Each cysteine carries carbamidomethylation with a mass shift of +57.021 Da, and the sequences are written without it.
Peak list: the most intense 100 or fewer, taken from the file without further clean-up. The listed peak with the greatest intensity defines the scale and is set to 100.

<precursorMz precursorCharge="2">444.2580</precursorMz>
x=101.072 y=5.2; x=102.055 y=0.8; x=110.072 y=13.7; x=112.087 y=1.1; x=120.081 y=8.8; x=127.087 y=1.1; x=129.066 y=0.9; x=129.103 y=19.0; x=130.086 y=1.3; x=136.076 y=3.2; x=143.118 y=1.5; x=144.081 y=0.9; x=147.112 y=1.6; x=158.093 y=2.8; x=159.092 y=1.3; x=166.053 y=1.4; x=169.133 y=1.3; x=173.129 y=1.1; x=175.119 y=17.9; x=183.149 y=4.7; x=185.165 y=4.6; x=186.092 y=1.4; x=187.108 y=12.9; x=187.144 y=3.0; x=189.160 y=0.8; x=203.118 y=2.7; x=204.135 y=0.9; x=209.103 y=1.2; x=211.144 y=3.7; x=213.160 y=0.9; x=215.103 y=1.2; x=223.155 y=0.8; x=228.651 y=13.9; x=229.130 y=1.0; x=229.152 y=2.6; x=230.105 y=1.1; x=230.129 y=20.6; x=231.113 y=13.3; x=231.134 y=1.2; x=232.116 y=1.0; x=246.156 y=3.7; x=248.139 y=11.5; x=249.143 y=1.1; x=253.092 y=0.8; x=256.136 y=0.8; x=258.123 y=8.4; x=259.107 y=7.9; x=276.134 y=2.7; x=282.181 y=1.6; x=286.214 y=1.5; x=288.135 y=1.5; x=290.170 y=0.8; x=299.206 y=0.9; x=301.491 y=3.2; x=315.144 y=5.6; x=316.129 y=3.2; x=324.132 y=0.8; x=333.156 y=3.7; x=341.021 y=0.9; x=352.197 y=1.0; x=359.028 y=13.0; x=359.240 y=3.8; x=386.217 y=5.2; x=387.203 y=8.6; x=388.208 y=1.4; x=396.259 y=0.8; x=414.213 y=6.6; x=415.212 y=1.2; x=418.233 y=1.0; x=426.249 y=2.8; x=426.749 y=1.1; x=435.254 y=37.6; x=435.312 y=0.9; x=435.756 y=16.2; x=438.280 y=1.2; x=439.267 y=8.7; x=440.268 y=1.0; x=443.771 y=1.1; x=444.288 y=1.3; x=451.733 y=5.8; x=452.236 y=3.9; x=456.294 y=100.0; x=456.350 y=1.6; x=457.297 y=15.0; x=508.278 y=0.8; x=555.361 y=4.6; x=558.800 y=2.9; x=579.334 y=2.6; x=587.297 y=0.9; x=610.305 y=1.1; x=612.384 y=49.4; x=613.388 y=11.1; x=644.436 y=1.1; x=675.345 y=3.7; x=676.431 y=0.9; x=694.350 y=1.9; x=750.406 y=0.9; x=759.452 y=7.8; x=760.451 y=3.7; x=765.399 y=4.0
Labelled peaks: y4 = 456.294, y6 = 612.384, p-H2O++ = 435.254, y1 = 175.119, p-H2O++ 13C = 435.756, y4 13C = 457.297, y4++ = 228.651, a2 = 248.139, y6 13C = 613.388, immonium F = 120.081, y4-NH3 = 439.267, b2-H2O = 258.123, b2-NH3 = 259.107, y7 = 759.452, b4-H2O = 414.213, b3-H2O = 315.144, a1 = 101.072, int(PL-CO) = 183.149, y5 = 555.361, y3 = 359.240, b3 = 333.156, y7 13C = 760.451, int(PL) = 211.144, y2 = 246.156, b3-NH3 = 316.129, y1-NH3 = 158.093, b2 = 276.134, y4++ 13C = 229.152, int(PLA) = 282.181, y4-H2O = 438.280, b4-H2O 13C = 415.212, a2 13C = 249.143, immonium R-NH3 = 112.087, y2-NH3 = 229.130, y4-NH3 13C = 440.268
ID: QFGVPLAR, probability 0.99
PTMs: none
Chemical formula: C41H66N12O10
Calculated monoisotopic mass: 886.5025 Da
Backbone bonds with an ion: 7 of 7
Observed mass: 886.501 Da

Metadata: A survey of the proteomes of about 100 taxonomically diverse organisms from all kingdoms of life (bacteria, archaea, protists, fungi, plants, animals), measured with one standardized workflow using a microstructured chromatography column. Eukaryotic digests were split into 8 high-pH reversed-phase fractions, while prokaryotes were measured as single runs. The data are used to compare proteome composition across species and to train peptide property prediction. The sample: organism: Gallus gallus; fraction: high-pH fraction 7. Digested with trypsin. Setup: Q Exactive, HCD.